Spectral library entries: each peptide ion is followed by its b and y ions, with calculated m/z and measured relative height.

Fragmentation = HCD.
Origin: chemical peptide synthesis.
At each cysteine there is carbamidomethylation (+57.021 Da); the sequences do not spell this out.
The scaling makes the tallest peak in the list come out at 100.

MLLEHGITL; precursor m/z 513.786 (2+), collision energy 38
(233.150,100) = y2
(132.102,75) = y1
(245.132,59) = b2
(681.339,54) = b6
(540.314,42) = y5
(782.441,14) = y7
(624.317,12) = b5
(358.216,11) = b3
(794.423,10) = b7
(895.525,8) = y8
(341.173,7) = b6²⁺
(669.357,7) = y6
(487.258,6) = b4
(312.662,4) = b5²⁺
(448.266,2) = y8²⁺
(403.255,1) = y4

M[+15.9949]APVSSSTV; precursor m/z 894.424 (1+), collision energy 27
(676.351,100) = y7
(415.201,41) = b4
(502.233,16) = b5
(589.265,12) = b6
(219.080,10) = b2
(777.345,10) = b8
(480.230,7) = y5
(316.133,4) = b3
(747.388,3) = y8
(219.134,1) = y2
(306.166,1) = y3
(579.298,1) = y6
(393.198,1) = y4

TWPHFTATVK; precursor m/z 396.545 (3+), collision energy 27
(450.751,100) = y8²⁺
(402.224,85) = y7²⁺
(666.382,50) = y6
(288.134,26) = b2
(147.113,25) = y1
(519.314,17) = y5
(803.441,11) = y7
(543.790,5) = y9²⁺
(246.181,3) = y2
(347.229,3) = y3
(418.266,3) = y4
(421.203,2) = b7²⁺

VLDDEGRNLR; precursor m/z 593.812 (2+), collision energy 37
(372.709,100) = y6²⁺
(430.223,75) = y7²⁺
(175.119,53) = y1
(308.188,34) = y5²⁺
(544.278,21) = y9²⁺
(213.160,14) = b2
(487.736,12) = y8²⁺
(402.246,10) = y3
(899.422,8) = b8
(785.379,6) = b7
(1012.506,3) = b9
(288.203,3) = y2
(974.465,3) = y8
(744.411,2) = y6
(443.214,2) = b4
(859.438,2) = y7
(328.187,2) = b3

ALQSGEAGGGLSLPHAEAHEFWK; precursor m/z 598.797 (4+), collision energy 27
(726.357,100) = y12²⁺
(626.299,81) = y10²⁺
(868.431,68) = y16²⁺
(185.128,40) = b2
(839.920,32) = y15²⁺
(903.950,31) = y17²⁺
(811.410,24) = y14²⁺
(579.290,20) = y16³⁺
(560.283,18) = y15³⁺
(782.899,17) = y13²⁺
(313.187,16) = b3
(682.841,16) = y11²⁺
(602.969,14) = y17³⁺
(541.276,13) = y14³⁺
(586.283,13) = b6
(828.385,13) = b10
(736.687,12) = y21³⁺
(694.001,10) = y20³⁺
(417.868,9) = y10³⁺
(577.773,8) = y9²⁺
(522.268,8) = y13³⁺
(400.219,7) = b4
(1251.591,6) = y10
(484.574,5) = y12³⁺
(1017.479,4) = y8
(147.113,4) = y1
(480.261,4) = y3
(657.320,4) = b7
(609.303,4) = y4
(409.203,3) = y6²⁺
(817.399,3) = y6
(946.442,3) = y7
(996.982,3) = y19²⁺
(333.192,3) = y2
(645.983,3) = y18³⁺
(457.241,2) = b5
(714.342,2) = b8
(968.471,2) = y18²⁺
(664.990,2) = y19³⁺
(455.563,2) = y11³⁺

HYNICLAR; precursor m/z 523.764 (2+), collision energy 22
(746.398,100) = y6
(909.461,74) = y7
(301.130,62) = b2
(632.355,13) = y5
(519.271,11) = y4
(528.257,6) = b4
(872.408,5) = b7
(175.119,5) = y1
(455.234,4) = y7²⁺
(415.172,2) = b3
(801.371,2) = b6
(246.156,2) = y2

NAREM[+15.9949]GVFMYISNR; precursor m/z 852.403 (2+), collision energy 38
(175.119,100) = y1
(930.450,51) = y7
(1086.540,49) = y9
(186.087,27) = b2
(652.341,26) = y5
(783.382,24) = y6
(376.194,22) = y3
(342.188,13) = b3
(489.278,10) = y4
(774.356,8) = b7
(471.231,8) = b4

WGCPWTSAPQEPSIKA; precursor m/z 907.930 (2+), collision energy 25
(404.139,100) = b3
(869.473,93) = y8
(1411.722,77) = y13
(515.319,64) = y5
(786.380,61) = y14²⁺
(706.364,51) = y13²⁺
(1027.542,40) = y10
(946.388,31) = b8
(1128.589,31) = y11
(940.510,30) = y9
(1300.542,22) = b11
(218.150,18) = y2
(788.318,15) = b6
(687.271,14) = b5
(644.361,8) = y6
(1314.669,7) = y12
(875.350,7) = b7
(814.891,5) = y15²⁺
(244.108,5) = b2
(1171.499,4) = b10
(1597.710,4) = b14
(501.191,3) = b4
(331.234,3) = y3
(418.266,2) = y4
(657.838,2) = y12²⁺
(1484.626,2) = b13
(772.420,2) = y7

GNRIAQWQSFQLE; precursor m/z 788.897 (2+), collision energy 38
(640.353,100) = b6
(148.060,80) = y1
(328.173,45) = b3
(954.490,44) = b8
(261.145,43) = y2
(1041.522,40) = b9
(826.432,40) = b7
(512.294,34) = b5
(1188.591,18) = b10
(1316.649,16) = b11
(441.257,16) = b4

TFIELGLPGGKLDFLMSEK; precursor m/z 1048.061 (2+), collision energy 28
(1321.682,100) = y12
(661.356,27) = b6
(1491.788,20) = y14
(249.123,18) = b2
(491.250,14) = b4
(1224.629,8) = y11
(924.003,8) = y17²⁺
(1434.766,7) = y13
(362.207,7) = b3
(363.187,7) = y3
(774.440,7) = b7
(607.312,5) = y5